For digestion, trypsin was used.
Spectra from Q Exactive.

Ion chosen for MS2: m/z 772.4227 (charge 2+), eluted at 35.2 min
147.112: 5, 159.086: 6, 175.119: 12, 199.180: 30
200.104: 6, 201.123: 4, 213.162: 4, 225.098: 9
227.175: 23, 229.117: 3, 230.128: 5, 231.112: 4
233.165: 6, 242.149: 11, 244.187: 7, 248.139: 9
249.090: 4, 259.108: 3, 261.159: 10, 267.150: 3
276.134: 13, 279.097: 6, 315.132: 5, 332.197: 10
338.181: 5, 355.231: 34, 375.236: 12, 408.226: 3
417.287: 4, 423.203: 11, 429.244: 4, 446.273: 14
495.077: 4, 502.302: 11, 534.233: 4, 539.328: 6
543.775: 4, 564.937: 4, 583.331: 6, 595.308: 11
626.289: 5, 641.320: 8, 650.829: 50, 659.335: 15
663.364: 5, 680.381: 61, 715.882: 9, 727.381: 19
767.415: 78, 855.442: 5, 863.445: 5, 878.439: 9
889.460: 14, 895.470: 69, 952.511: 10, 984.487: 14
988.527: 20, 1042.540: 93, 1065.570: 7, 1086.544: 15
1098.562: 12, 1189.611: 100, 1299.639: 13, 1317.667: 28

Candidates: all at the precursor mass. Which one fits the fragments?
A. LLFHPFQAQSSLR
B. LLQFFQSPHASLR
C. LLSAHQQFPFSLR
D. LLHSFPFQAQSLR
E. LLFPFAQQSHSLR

Candidate B.

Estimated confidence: 99%
Annotation: 175.119 = y(1) | 375.236 = y(3) | 446.273 = y(4) | 583.331 = y(5) | 680.381 = y(6) | 767.415 = y(7) | 895.470 = y(8) | 1042.540 = y(9) | 1189.611 = y(10) | 595.308 = y(10)++ | 1317.667 = y(11) | 659.335 = y(11)++ | 715.882 = y(12)++ | 227.175 = b(2) | 355.231 = b(3) | 502.302 = b(4) | 1098.562 = b(9) | 429.244 = y(4)-NH3 | 663.364 = y(6)-NH3 | 878.439 = y(8)-NH3 | 650.829 = y(11)-NH3++ | 199.180 = a(2) | 201.123 = internal SL | 242.149 = internal LQ | 248.139 = internal QF-CO | 276.134 = internal QF | 423.203 = internal QFF